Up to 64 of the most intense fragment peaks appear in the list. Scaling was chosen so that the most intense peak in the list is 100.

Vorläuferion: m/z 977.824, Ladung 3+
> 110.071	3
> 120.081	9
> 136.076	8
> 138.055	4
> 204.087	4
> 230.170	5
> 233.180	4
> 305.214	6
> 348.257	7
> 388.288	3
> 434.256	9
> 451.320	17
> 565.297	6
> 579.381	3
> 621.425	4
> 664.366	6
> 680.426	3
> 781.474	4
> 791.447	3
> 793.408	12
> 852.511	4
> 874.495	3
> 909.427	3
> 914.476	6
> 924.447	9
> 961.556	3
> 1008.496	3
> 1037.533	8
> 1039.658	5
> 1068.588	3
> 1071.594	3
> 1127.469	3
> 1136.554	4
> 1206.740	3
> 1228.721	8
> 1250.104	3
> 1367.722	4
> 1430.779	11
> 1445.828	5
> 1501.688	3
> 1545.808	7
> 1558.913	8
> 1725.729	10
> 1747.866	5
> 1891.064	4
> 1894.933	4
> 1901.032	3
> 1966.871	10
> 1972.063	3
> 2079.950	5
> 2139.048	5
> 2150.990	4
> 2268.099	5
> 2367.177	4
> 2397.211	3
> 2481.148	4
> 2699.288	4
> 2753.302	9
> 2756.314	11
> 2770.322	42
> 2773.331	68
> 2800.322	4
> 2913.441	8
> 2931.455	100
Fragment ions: 120.081 F immonium | 305.214 tag ion | 434.256 b1 | 451.320 y1 | 565.297 b2 | 579.381 y2 | 664.366 b3 | 680.426 y3 | 781.474 y4 | 793.408 b4 | 852.511 y5 | 924.447 b5 | 1037.533 b6 | 1206.740 y8 | 1430.779 y10 | 1501.688 b10 | 1545.808 y11 | 1725.729 b12 | 1747.866 y13 | 1894.933 y14 | 1966.871 b14 | 2079.950 b15 | 2139.048 y16 | 2150.990 b16 | 2268.099 y17 | 2367.177 y18 | 2481.148 b19 | 2931.455 precursor
Peptide: [TMTpro]-EMVEMLFSDDSDLQLATTQK[TMTpro] with a sodium ion in place of a proton (+21.982 Da) (unlocalised)
How sure: fairly confident
Could also be: -
Protein match: Importin subunit alpha (Kpna6, Q3KR98)
Observed mass: 2930.450 Da

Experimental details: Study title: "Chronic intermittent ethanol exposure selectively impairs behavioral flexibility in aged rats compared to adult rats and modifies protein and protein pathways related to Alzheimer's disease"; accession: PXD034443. The sample analysed here came from Rattus norvegicus. The sample was digested using trypsin. Instrument = Q Exactive HF.